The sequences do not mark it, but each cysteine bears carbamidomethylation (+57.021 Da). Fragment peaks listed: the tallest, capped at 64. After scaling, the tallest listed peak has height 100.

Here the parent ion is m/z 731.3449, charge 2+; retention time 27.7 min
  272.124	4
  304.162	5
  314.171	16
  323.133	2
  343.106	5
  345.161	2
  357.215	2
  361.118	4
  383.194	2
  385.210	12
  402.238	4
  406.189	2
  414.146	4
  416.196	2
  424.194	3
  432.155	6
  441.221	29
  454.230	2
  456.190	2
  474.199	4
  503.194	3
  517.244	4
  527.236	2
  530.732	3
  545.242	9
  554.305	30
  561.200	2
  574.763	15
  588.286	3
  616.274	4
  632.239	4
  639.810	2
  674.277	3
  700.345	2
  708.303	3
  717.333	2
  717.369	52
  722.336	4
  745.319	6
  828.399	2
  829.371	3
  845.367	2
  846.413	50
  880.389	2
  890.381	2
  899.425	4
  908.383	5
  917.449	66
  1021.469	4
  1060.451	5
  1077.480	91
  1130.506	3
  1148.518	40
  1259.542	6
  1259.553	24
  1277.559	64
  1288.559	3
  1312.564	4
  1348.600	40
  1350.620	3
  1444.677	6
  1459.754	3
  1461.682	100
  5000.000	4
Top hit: LAEACAEYLHER
Confidence: 0.99
Chemical formula: C62H96N18O21S
Mass error: +2.3 ppm
Matched intensity: 87%
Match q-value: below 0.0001
Precursor neutral mass: 1460.675 Da
Residues whose order the peaks leave open: E11-R12
Assigned peaks:
mz,ion
304.162,y2
441.221,y3
554.305,y4
717.369,y5
846.413,y6
917.449,y7
1077.480,y8
1148.518,y9
574.763,y9++
1277.559,y10
1348.600,y11
314.171,b3
385.210,b4
545.242,b5
616.274,b6
745.319,b7
908.383,b8
1021.469,b9
424.194,y3-NH3
700.345,y5-NH3
828.399,y6-H2O
1060.451,y8-NH3
530.732,y8-NH3++
1130.506,y9-H2O
1259.542,y10-H2O
890.381,b8-H2O
357.215,a4
517.244,a5
588.286,a6
880.389,a8
722.336,precursor-H2O++
1461.682,precursor
272.124,internal-AEA
343.106,internal-EAC-H2O
361.118,internal-EAC
432.155,internal-AEAC

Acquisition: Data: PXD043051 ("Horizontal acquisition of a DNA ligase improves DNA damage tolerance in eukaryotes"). The sample originates from Adineta vaga. Enzyme used for proteolysis: trypsin. The experiment used timsTOF Pro as its mass spectrometer.